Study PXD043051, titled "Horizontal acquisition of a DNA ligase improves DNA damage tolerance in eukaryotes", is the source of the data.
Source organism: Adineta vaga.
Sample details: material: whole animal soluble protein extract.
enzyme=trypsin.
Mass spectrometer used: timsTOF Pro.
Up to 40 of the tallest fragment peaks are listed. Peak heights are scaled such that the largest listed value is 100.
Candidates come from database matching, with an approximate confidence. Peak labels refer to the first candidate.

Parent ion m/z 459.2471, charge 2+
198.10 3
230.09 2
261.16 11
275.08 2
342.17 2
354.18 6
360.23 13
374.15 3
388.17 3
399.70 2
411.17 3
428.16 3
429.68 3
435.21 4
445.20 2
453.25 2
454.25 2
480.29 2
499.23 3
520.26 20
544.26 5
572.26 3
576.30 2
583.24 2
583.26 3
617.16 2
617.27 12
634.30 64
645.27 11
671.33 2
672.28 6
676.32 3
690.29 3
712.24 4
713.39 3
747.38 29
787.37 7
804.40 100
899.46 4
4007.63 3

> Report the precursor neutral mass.
916.480 Da, from (m/z − 1.00728) × 2.

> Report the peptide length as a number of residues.
9 residues.

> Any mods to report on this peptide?
Yes. To be listed: carbamidomethylation on C5.

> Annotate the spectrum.
y3+ (261.16), NC(cam) internal (275.08), y4+ (360.23), NC(cam)V internal (374.15), LNC(cam) internal (388.17), y5+ (520.26), y6-NH3+ (617.27), y6+ (634.30), y7+ (747.38), y8-NH3+ (787.37), y8+ (804.40)

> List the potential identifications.
LGLNC(cam)VGGK
Conf.: very strong, 99%

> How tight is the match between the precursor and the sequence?
Theoretical m/z 459.2473; mass error -0.4 ppm.

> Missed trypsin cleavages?
No.

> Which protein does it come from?
Enoyl-[acyl-carrier-protein] reductase, mitochondrial (EDS130_LOCUS3447, A0A813R0K0, Adineta ricciae), residues 247 to 255 (not unique: other genes encoding it, 2).

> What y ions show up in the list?
y3, y4, y5, y6, y7 and y8.